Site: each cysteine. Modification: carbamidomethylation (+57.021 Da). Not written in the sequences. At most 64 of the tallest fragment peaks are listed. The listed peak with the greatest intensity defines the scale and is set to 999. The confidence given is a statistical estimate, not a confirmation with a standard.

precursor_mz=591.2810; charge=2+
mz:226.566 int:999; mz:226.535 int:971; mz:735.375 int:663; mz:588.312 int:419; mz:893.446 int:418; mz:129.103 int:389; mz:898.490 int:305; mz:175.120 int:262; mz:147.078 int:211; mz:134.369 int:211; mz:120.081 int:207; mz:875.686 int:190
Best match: SSNGTFINGER
P(correct): 0.90
Also possible: -
Modifications: none
Chemical formula: C48H76N16O19
Precursor error: +0.2 ppm
Share of listed intensity explained: 42%
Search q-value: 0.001
Precursor neutral mass: 1180.547 Da
Fragment assignments: 120.081 = immonium F, 147.078 = a2, 175.120 = y1, 588.312 = y5, 735.375 = y6, 893.446 = y8

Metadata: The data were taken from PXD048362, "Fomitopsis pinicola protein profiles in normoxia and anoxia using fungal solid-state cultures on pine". Species of origin: Fomitopsis pinicola. Proteins were proteolysed with trypsin. The instrument in this experiment was Orbitrap Exploris 480.